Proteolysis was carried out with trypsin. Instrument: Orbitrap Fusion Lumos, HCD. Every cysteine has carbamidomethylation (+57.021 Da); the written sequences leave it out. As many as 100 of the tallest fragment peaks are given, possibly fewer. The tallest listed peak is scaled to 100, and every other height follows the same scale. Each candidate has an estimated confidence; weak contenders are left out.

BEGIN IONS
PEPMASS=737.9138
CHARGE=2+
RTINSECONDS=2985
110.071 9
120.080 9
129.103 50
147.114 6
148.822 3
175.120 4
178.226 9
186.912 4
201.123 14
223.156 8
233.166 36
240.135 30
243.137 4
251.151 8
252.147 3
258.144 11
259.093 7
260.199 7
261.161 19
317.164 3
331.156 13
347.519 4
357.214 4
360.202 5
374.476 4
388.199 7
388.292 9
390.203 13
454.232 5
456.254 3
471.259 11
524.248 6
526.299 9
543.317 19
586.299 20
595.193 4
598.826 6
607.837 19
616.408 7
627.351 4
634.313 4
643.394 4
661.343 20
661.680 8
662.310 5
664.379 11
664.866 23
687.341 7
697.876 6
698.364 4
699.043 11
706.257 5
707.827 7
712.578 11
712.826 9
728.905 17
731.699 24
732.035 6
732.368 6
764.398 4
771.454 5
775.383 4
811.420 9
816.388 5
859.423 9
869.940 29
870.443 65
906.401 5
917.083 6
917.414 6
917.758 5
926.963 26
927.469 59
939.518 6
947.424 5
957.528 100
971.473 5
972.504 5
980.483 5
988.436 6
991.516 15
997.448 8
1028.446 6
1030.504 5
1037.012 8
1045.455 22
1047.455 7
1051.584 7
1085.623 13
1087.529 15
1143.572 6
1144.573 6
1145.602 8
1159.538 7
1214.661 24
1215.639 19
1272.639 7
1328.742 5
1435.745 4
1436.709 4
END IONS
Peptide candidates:
1) FIEKPEDLDKLK	near certain
Molecular formula: C68H111N15O21
Mass error: +3.5 ppm
Backbone bonds with an ion: 9 of 11
Order not fixed by the main ion series: P5-D7
Assigned peaks:
mz,ion
147.114,y1 +K
260.199,y2 +L
388.292,y3 +K
616.408,y5 +LD
957.528,y8 +PED
1085.623,y9 +K
543.317,y9^2
1214.661,y10 +E
607.837,y10^2
664.379,y11^2 +I
261.161,b2 +FI
390.203,b3 +E
859.423,b7
972.504,b8 +L
1087.529,b9 +D
1215.639,b10 +K
664.866,b11^2 +L
129.103,y1-18
357.214,y6-18^2
939.518,y8-18
598.826,y10-18^2
233.166,a2
728.905,precursor-18^2
120.080,immonium F
Looks chimeric with: DLKNPDRVLIGGDETPEGQR [z=3] - y1 175.120, y3 360.202, b4 471.259, y5 586.299, y6 687.341, y7 816.388, y9 988.436, y10 1045.455